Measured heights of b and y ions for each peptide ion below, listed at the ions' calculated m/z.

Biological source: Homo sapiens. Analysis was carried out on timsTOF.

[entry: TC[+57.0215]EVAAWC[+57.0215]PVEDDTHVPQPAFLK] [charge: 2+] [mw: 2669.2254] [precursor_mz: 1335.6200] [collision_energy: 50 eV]
|mass|Relative|Annotation|
|---|---|---|
|575.36|908|y5|
|800.47|431|y7|
|978.38|783|b8|
|1174.50|999|b10|
|1367.70|851|y12|

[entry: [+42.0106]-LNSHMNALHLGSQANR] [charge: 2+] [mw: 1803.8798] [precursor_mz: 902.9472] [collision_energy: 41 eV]
|mass|Relative|Annotation|
|---|---|---|
|625.28|360|b5|
|632.31|467|y6|
|745.40|360|y7|
|810.36|999|b7|
|882.45|344|y8|
|923.44|631|b8|
|995.54|385|y9|
|1060.50|410|b9|
|1311.66|344|y12|

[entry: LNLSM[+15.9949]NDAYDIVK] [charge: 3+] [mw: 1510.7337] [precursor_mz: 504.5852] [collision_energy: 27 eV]
|mass|Relative|Annotation|
|---|---|---|
|359.27|999|y3|
|428.25|261|b4|
|637.36|243|y5|
|699.83|644|y12++|
|708.39|303|y6|
|875.39|458|b8|
|1038.46|341|b9|
|1171.53|261|y10|

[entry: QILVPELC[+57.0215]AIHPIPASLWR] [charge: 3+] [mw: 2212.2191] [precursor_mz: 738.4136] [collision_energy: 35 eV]
|mass|Relative|Annotation|
|---|---|---|
|242.15|406|b2|
|355.23|252|b3|
|454.30|537|b4|
|595.35|560|y10++|
|729.40|308|y6|
|767.42|350|y13++|
|880.47|999|y15++|
|930.00|696|y16++|
|939.54|331|y8|
|986.55|205|y17++|
|1043.09|537|y18++|
|1076.60|243|y9|
|1260.72|509|y11|
|1420.75|392|y12|

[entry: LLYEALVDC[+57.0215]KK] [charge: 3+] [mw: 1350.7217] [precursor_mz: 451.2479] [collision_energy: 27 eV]
|mass|Relative|Annotation|
|---|---|---|
|325.17|860|y5++|
|435.24|726|y3|
|481.75|733|y8++|
|550.27|333|y4|
|563.28|860|y9++|
|590.32|363|b5|
|619.83|999|y10++|
|649.33|696|y5|
|762.42|575|y6|
|833.45|520|y7|
|962.50|394|y8|